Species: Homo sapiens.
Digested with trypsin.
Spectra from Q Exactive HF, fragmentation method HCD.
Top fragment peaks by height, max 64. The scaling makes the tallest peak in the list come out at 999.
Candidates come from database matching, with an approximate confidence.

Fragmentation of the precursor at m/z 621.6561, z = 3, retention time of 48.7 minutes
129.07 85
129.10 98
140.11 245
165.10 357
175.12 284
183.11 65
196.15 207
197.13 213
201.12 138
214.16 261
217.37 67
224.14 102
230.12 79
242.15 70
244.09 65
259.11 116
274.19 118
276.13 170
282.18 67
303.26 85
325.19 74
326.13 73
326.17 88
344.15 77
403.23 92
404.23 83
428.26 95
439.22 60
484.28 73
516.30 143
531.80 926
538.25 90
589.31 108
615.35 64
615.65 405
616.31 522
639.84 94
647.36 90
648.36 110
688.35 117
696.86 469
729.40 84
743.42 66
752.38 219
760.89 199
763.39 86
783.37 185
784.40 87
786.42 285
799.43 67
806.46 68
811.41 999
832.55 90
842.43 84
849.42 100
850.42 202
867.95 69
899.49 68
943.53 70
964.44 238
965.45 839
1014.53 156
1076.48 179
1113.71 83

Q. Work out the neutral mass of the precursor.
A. The value is 1861.946 Da, the product of (m/z − 1.00728) and 3.

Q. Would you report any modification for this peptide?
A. No.

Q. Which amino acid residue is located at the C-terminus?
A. R = arginine.

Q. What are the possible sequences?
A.
1) QITQNTDYRLNPMLR (high)

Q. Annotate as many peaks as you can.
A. 175.12 [y1+] | 516.30 [y4+] | 743.42 [y6+] | 531.80 [y8++] | 589.31 [y9++] | 639.84 [y10++] | 696.86 [y11++] | 760.89 [y12++] | 811.41 [y13++] | 867.95 [y14++] | 242.15 [b2+] | 964.44 [b8+] | 688.35 [y11-NH3++] | 752.38 [y12-NH3++] | 224.14 [b2-H2O+] | 325.19 [b3-H2O+] | 326.17 [b3-NH3+] | 783.37 [b7-H2O+] | 214.16 [a2+] | 615.65 [prec-H2O+++] | 230.12 [int TQ]

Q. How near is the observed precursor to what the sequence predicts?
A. m/z calculated: 621.6562. Resulting error: -0.2 ppm.

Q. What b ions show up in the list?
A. b2 and b8.

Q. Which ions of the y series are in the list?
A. y1, y4, y6, y8, y9, y10, y11, y12, y13 and y14.